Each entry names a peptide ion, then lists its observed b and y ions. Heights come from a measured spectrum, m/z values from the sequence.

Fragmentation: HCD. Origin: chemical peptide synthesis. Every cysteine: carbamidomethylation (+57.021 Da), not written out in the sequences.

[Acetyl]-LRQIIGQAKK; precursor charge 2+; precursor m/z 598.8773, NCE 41
{1050.642, 22} b9
{922.547, 40} b8
{885.552, 2} y8
{851.510, 100} b7
{757.493, 3} y7
{723.451, 60} b6
{666.430, 64} b5
{644.409, 8} y6
{553.346, 94} b4
{531.325, 18} y5
{474.303, 2} y4
{461.777, 1} b8++
{440.262, 50} b3
{362.229, 4} b6++
{346.245, 24} y3
{333.719, 7} b5++
{312.203, 67} b2
{275.208, 54} y2
{147.113, 70} y1

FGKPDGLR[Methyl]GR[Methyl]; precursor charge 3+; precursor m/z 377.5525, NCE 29
{586.378, 2} y5
{545.272, 1} b5
{492.291, 52} y9++
{463.780, 10} y8++
{399.733, 100} y7++
{351.206, 4} y6++
{293.693, 58} y5++
{246.156, 2} y2
{205.097, 2} b2
{189.135, 3} y1

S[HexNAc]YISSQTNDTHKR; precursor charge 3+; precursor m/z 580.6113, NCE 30
{1286.645, 11} y11
{1173.561, 100} y10
{1086.529, 36} y9
{999.497, 25} y8
{871.438, 53} y7
{770.390, 20} y6
{656.347, 10} y5
{643.826, 97} y11++
{587.284, 99} y10++
{543.768, 25} y9++
{541.320, 38} y4
{303.214, 10} y2
{175.119, 32} y1

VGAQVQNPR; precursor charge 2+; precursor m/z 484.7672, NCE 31
{869.459, 67} y8
{812.437, 20} y7
{741.400, 37} y6
{613.342, 100} y5
{583.320, 2} b6
{514.273, 86} y4
{455.261, 6} b5
{435.233, 7} y8++
{406.722, 4} y7++
{386.215, 31} y3
{371.204, 10} y6++
{356.193, 26} b4
{272.172, 36} y2
{228.134, 20} b3
{175.119, 33} y1
{157.097, 36} b2

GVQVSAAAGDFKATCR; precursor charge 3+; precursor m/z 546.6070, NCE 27
{1254.590, 2} y12
{1096.520, 2} y10
{1025.483, 4} y9
{954.446, 6} y8
{897.425, 1} y7
{782.398, 4} y6
{741.362, 32} y14++
{732.351, 6} b15++
{677.333, 67} y13++
{635.329, 3} y5
{627.798, 100} y12++
{584.282, 26} y11++
{548.764, 31} y10++
{513.245, 17} y9++
{507.234, 7} y4
{477.727, 7} y8++
{471.256, 2} b5
{449.216, 1} y7++
{436.197, 3} y3
{391.703, 7} y6++
{384.224, 5} b4
{285.156, 31} b3
{157.097, 13} b2

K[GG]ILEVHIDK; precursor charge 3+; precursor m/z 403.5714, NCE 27
{966.562, 15} y8
{853.478, 51} y7
{740.394, 53} y6
{697.424, 5} b5
{611.351, 41} y5
{598.356, 9} b4
{531.801, 6} b8++
{512.283, 50} y4
{483.785, 28} y8++
{469.313, 7} b3
{427.243, 100} y7++
{417.745, 5} b6++
{375.224, 36} y3
{370.701, 10} y6++
{356.229, 11} b2
{306.179, 52} y5++
{262.140, 21} y2
{256.645, 28} y4++
{147.113, 19} y1

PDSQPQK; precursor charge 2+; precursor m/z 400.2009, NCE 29
{702.342, 87} y6
{653.289, 2} b6
{587.315, 38} y5
{525.230, 6} b5
{500.283, 2} y4
{428.178, 37} b4
{372.224, 100} y3
{300.119, 11} b3
{275.171, 5} y2
{213.087, 32} b2
{147.113, 20} y1